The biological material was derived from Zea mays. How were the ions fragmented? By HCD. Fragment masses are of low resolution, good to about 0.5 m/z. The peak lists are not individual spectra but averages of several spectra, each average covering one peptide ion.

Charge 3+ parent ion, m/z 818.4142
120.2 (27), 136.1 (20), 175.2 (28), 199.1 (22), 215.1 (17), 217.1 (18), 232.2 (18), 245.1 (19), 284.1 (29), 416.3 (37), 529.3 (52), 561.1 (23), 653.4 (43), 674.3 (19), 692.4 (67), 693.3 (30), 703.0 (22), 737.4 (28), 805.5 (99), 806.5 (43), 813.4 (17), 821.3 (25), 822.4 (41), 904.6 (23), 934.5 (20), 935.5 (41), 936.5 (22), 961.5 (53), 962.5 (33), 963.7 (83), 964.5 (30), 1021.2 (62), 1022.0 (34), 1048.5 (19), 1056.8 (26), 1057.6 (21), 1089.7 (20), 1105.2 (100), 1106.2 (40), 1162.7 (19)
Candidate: EDPADYRPLFC(cam)QGVLYLALGR
Estimated confidence: 99%
Mods: carbamidomethylation on C11
Backbone bonds with an ion: 14 of 20
Order taken from the database: Y6-C11, A18-L19
Assignments: 120.2 [immonium F]; 136.1 [immonium Y]; 175.2 [y1]; 215.1 [y2-NH3]; 217.1 [a2]; 232.2 [y2]; 245.1 [b2]; 416.3 [y4]; 529.3 [y5]; 692.4 [y6]; 693.3 [y6 M+1]; 737.4 [y19³⁺]; 805.5 [y7]; 806.5 [y7 M+1]; 904.6 [y8]; 961.5 [y9]; 962.5 [y9 M+1]; 963.7 [y16²⁺]; 1021.2 [y17²⁺]; 1056.8 [y18²⁺]; 1089.7 [y10]; 1105.2 [y19²⁺]; 1162.7 [y20²⁺]